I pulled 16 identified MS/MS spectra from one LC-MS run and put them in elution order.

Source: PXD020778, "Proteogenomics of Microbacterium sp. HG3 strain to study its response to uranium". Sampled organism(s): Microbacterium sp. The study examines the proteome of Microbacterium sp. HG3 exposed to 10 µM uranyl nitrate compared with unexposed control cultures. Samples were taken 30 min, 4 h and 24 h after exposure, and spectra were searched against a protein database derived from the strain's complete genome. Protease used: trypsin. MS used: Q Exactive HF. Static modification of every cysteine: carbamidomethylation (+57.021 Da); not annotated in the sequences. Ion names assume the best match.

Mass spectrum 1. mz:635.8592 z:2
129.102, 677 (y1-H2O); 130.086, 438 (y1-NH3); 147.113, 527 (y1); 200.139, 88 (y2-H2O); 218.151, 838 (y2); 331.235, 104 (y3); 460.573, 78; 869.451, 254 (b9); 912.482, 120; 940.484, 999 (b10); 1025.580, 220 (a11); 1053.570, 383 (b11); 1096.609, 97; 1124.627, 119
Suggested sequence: GADREVLGAAIAK, probability 90%
Elemental formula: C54H95N17O18
Monoisotopic mass: 1269.7041 Da
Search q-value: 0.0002
Neutral mass: 1269.704 Da
Residues the ladder does not order: G1-A9

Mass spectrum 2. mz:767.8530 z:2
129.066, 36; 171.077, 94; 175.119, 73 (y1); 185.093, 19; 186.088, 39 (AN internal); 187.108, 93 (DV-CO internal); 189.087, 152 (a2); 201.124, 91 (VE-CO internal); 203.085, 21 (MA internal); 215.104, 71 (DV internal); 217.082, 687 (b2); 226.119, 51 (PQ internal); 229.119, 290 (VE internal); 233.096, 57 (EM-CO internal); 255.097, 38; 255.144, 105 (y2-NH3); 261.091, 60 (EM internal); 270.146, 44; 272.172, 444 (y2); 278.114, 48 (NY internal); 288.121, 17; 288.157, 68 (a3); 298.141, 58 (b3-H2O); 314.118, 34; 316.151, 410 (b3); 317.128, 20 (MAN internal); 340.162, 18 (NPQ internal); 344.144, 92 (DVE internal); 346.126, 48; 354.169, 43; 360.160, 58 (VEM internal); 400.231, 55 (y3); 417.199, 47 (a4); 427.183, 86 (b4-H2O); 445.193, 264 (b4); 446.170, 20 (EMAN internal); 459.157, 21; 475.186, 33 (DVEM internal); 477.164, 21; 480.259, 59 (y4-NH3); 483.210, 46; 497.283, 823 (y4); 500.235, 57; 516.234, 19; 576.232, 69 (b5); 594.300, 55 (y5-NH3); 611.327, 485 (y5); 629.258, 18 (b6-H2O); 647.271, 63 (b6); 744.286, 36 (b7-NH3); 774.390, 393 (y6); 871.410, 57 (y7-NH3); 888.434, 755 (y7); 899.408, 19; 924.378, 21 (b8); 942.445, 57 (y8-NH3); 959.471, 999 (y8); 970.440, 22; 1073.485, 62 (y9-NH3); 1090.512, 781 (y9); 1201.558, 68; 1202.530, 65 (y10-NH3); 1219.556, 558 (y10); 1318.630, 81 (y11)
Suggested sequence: TDVEMANYNPQPR, probability 99%
Elemental formula: C64H99N19O23S
Monoisotopic mass: 1533.6882 Da
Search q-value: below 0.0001
Neutral mass: 1533.691 Da
Residues the ladder does not order: T1-D2

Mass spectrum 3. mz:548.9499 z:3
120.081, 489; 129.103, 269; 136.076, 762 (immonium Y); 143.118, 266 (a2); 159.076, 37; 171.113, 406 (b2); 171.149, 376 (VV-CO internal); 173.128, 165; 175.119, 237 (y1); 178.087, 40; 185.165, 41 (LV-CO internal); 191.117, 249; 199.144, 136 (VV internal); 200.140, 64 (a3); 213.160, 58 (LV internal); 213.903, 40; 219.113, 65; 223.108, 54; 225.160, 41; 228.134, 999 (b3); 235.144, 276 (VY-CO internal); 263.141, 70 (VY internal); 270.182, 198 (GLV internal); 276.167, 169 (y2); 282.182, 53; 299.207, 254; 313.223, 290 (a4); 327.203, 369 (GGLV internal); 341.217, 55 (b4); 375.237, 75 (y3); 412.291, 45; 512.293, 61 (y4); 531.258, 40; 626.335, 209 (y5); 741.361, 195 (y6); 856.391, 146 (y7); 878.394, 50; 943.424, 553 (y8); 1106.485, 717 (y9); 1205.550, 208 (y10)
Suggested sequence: IGGLVVYSDDNHVTR, probability 99%
Elemental formula: C71H113N21O24
Monoisotopic mass: 1643.8267 Da
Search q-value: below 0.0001
Neutral mass: 1643.828 Da
Residues the ladder does not order: I1-G2

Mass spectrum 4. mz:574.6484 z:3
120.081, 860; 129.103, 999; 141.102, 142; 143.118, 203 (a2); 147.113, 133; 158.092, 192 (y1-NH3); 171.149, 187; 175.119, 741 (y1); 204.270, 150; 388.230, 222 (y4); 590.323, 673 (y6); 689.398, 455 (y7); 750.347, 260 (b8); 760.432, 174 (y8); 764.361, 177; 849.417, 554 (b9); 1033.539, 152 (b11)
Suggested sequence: VAHAQGADVLAVTTVGGR, probability 90%
Elemental formula: C73H124N24O24
Monoisotopic mass: 1720.9220 Da
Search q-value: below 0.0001
Neutral mass: 1720.923 Da
Residues the ladder does not order: V1-D8, V15-G17

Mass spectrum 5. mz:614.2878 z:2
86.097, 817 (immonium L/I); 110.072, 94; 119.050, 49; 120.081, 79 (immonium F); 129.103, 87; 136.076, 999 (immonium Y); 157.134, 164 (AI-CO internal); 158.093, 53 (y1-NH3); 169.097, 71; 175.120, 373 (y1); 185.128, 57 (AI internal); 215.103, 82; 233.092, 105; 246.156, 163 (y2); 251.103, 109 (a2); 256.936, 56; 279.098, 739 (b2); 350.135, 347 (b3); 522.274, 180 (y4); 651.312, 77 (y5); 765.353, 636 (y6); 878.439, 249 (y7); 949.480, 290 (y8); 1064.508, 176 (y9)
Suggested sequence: YDAINEFEAR, probability 99%
Elemental formula: C54H78N14O19
Monoisotopic mass: 1226.5568 Da
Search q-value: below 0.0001
Neutral mass: 1226.561 Da
Residues the ladder does not order: F7-E8

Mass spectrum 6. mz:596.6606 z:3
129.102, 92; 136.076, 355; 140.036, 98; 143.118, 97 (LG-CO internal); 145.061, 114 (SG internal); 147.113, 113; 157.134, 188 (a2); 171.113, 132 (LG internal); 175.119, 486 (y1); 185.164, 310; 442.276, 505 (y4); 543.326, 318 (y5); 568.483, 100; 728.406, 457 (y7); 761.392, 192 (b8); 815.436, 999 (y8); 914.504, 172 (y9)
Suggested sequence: ALGM(+15.99)TTGIIVSGQTPAVR, probability 90%
Elemental formula: C76H134N22O25S
Monoisotopic mass: 1786.9611 Da
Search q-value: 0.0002
Protein match: Protein translocase subunit SecA (secA, A0AAJ5V9M0)
Location: 148-165
Neutral mass: 1786.960 Da
Residues the ladder does not order: A1-I8, G12-Q13, P15-V17

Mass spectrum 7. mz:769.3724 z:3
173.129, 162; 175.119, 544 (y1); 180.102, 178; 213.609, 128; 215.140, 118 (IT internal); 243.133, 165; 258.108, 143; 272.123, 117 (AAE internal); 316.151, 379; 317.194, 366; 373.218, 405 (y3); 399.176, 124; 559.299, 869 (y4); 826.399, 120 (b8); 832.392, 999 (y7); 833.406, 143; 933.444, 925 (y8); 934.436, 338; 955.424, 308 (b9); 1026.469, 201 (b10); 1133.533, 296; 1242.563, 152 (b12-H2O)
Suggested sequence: IM(+15.99)QSHAAAEAFSITGTDWPTR, probability 90%
Elemental formula: C100H152N28O33S
Monoisotopic mass: 2305.0797 Da
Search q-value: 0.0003
Neutral mass: 2305.095 Da
Residues the ladder does not order: I1-A8, F11-I13, G15-D17, P19-T20

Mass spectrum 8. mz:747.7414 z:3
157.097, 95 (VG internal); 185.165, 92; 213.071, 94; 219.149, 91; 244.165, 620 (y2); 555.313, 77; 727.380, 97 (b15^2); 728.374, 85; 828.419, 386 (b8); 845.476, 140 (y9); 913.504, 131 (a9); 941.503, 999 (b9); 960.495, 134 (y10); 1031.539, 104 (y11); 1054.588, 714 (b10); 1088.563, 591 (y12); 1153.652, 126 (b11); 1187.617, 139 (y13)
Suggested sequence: LGRLDSEGLLVGADGGSLSTVPK, probability 90%
Elemental formula: C96H165N27O34
Monoisotopic mass: 2240.2012 Da
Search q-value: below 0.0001
Neutral mass: 2240.202 Da
Residues the ladder does not order: L1-G8, G16-V21, P22-K23

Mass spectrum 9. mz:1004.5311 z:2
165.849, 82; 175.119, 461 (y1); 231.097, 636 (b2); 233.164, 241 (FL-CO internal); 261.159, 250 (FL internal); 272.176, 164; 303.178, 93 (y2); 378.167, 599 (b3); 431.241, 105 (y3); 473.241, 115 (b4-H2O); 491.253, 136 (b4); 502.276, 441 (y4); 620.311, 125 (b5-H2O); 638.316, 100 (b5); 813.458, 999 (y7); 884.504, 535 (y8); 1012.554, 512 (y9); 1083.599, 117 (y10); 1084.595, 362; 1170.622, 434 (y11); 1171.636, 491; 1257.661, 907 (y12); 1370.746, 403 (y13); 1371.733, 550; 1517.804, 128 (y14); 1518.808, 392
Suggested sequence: TEFLFLSSAQAPTIAQQR, probability 99%
Elemental formula: C90H142N24O28
Monoisotopic mass: 2007.0425 Da
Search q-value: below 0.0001
Protein match: Phosphoenolpyruvate-protein phosphotransferase (ptsP, A0AAD3X1U0)
Location: 287-304
Neutral mass: 2007.048 Da
Residues the ladder does not order: T1-E2, P12-I14

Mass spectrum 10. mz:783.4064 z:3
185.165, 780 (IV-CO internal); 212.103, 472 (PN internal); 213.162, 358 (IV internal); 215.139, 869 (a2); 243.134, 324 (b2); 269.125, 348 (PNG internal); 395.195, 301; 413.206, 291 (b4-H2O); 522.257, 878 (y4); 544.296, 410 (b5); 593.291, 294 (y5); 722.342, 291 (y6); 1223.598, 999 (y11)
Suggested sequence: EISTIIVPNGTPGFTVEAPYDK, probability 90%
Elemental formula: C107H166N24O35
Monoisotopic mass: 2347.1947 Da
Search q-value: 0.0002
Neutral mass: 2347.197 Da
Residues the ladder does not order: E1-I2, S3-I5, I6-T11, P12-V16, P19-K22

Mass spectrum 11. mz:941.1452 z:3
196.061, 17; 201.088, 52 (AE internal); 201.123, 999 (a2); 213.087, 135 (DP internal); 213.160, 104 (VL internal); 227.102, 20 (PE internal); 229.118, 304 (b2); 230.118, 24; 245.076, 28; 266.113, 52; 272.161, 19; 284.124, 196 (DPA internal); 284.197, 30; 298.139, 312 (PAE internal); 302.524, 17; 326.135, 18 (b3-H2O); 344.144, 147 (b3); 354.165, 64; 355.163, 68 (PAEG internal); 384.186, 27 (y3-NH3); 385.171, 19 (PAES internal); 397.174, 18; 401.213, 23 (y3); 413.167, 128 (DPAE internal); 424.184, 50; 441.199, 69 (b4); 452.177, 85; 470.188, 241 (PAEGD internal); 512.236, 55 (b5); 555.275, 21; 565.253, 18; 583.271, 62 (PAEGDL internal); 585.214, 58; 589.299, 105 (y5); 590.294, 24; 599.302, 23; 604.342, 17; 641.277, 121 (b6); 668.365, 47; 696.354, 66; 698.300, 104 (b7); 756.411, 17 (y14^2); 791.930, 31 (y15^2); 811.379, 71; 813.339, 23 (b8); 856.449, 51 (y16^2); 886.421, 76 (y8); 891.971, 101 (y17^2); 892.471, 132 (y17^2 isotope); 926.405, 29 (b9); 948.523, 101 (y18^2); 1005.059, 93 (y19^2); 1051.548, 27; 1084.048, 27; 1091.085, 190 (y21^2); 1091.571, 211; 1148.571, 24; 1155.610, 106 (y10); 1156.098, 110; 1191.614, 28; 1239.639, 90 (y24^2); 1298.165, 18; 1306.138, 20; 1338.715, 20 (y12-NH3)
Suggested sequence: DIDPAEGDLLAEAGVTVLRPAESTPER, probability 99%
Elemental formula: C120H197N33O45
Monoisotopic mass: 2820.4141 Da
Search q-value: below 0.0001
Neutral mass: 2820.414 Da
Residues the ladder does not order: D1-I2, G14-V17, L18-R19, P20-E22, S23-T24, P25-R27

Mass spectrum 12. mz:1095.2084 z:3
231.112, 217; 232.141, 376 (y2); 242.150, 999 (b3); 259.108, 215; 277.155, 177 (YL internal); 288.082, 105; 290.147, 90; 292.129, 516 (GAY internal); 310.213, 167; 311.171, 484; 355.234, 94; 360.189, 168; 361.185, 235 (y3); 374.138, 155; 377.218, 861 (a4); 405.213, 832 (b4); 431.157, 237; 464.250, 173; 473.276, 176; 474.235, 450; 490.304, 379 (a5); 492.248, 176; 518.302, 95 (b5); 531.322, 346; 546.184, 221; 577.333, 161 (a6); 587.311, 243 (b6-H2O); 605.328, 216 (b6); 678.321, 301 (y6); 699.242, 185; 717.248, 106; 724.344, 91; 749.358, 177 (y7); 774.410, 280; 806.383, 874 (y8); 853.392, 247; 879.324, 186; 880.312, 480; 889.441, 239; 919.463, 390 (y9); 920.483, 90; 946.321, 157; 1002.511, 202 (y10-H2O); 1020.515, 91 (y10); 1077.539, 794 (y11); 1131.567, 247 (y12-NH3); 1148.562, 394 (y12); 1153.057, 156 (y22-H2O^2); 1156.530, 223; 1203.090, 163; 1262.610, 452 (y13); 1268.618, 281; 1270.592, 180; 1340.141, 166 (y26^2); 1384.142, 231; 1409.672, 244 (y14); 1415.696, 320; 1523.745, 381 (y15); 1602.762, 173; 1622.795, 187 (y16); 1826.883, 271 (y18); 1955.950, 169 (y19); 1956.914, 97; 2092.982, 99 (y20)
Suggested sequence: LGAYLSPGTTVMHEGFVNFNAGTLGASMVEGR, probability 90%
Elemental formula: C144H223N39O45S2
Monoisotopic mass: 3282.5802 Da
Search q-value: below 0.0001
Protein match: 2,3,4,5-tetrahydropyridine-2,6-dicarboxylate N-succinyltransferase (dapD, A0AAD3ZZT7)
Location: 163-194
Neutral mass: 3282.603 Da
Residues the ladder does not order: L1-A3, P7-M12, G15-F16, S27-V29, G31-R32

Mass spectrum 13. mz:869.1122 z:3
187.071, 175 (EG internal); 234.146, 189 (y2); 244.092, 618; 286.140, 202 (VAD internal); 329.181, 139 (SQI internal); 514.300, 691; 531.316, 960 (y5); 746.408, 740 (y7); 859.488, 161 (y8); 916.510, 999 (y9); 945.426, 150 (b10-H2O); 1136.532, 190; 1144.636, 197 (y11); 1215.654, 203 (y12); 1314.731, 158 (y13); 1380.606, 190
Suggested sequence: TTEGETGTSVSQIVADLGISQPTVSK, probability 90%
Elemental formula: C109H185N29O44
Monoisotopic mass: 2604.3130 Da
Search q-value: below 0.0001
Neutral mass: 2604.315 Da
Residues the ladder does not order: T1-I13, D16-L17, S20-Q21, P22-V24, S25-K26

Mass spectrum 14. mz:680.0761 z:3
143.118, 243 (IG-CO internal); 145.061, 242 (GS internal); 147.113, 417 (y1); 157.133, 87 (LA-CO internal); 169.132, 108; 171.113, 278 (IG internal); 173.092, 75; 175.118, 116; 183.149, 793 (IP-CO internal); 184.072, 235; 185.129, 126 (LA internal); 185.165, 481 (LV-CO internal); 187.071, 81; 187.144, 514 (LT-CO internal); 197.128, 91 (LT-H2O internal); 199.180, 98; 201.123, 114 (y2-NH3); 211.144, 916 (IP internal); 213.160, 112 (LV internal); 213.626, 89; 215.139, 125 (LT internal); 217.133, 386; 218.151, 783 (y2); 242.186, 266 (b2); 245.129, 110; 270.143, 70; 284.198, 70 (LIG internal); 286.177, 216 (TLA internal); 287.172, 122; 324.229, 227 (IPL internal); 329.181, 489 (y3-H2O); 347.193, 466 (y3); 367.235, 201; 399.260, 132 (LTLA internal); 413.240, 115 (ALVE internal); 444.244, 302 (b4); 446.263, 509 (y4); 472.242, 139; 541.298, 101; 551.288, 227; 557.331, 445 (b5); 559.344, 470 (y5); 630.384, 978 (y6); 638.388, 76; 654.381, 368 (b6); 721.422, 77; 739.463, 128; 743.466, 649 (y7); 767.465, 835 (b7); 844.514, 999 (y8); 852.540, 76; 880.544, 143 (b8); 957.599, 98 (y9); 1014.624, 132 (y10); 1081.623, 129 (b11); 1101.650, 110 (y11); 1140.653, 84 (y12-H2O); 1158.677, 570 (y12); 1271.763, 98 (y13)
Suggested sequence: LKSDIPLIGSGLTLALVEAK, probability 99%
Elemental formula: C93H164N22O28
Monoisotopic mass: 2037.2085 Da
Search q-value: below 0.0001
Neutral mass: 2037.206 Da
Residues the ladder does not order: L1-K2, S3-D4

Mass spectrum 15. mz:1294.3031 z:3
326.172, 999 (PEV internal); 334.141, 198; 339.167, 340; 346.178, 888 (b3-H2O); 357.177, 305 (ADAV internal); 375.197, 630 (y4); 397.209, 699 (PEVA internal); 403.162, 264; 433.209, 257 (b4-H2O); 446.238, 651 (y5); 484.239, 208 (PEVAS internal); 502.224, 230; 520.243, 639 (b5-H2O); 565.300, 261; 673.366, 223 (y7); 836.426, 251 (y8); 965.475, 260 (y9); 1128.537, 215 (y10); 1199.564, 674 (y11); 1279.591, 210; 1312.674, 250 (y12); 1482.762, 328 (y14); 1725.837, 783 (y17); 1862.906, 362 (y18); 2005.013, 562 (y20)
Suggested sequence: VTYSSPEVASVGVTEEAAVAAHGADAVIAYEYNLAGNGK, probability 90%
Elemental formula: C170H262N44O60
Monoisotopic mass: 3879.8803 Da
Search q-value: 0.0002
Neutral mass: 3879.887 Da
Residues the ladder does not order: V1-V19, G23-D25, A26-V27, N33-L34, G36-K39

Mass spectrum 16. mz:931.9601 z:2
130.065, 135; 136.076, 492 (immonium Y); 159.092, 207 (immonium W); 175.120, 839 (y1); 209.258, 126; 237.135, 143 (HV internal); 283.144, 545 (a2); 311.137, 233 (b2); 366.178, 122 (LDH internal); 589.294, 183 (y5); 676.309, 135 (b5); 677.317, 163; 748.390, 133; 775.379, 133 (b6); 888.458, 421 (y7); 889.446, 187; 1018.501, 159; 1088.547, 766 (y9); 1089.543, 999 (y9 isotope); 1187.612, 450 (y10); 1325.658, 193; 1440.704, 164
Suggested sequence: YFLDHVAEWIAEVDR, probability 90%
Elemental formula: C87H123N21O25
Monoisotopic mass: 1861.8999 Da
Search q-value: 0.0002
Protein match: Energy-dependent translational throttle protein EttA (ettA, A0ACD4B1E5)
Location: 218-232
Neutral mass: 1861.906 Da
Residues the ladder does not order: Y1-F2, L3-H5, A7-E8, W9-I10, A11-D14